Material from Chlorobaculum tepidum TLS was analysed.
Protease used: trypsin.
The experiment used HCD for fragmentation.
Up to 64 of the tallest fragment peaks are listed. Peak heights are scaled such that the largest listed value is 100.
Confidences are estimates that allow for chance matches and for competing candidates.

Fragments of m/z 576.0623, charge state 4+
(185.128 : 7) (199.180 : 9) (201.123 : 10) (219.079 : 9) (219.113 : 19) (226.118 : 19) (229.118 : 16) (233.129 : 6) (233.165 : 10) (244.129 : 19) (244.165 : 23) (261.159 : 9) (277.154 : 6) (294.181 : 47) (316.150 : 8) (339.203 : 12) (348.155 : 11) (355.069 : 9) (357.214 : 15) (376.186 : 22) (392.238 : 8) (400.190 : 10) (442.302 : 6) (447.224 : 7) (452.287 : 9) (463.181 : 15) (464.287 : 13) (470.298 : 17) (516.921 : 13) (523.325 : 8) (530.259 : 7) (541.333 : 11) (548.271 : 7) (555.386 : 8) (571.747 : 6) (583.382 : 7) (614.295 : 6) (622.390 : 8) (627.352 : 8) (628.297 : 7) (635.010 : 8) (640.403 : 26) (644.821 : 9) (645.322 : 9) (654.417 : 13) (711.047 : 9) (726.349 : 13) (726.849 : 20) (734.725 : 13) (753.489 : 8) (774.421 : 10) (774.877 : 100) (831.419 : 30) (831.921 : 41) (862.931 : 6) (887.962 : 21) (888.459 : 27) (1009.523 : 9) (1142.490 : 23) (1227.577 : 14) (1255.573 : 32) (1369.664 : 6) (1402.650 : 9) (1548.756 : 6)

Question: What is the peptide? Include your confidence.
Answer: {"VALDKLLPYQRDDFYGLFK": "99%"}

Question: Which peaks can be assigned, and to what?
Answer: 774.877 -> y_12++, 294.181 -> y_2+, 831.921 -> y_13++ 13C, 831.419 -> y_13++, 888.459 -> y_14++ 13C, 640.403 -> b_6+, 887.962 -> y_14++, 726.849 -> y_11++ 13C, 470.298 -> internal LDKL, 357.214 -> internal LDK, 734.725 -> y_18+++, 726.349 -> y_11++, 464.287 -> y_4+, 516.921 -> y_12+++, 774.421 -> y_6+, 645.322 -> y_10++ 13C, 644.821 -> y_10++, 1009.523 -> y_16++, 711.047 -> y_17+++, 753.489 -> b_7+, 635.010 -> y_15+++, 627.352 -> y_5+, 622.390 -> b_6-H2O+, 1548.756 -> y_12+, 277.154 -> y_2-NH3+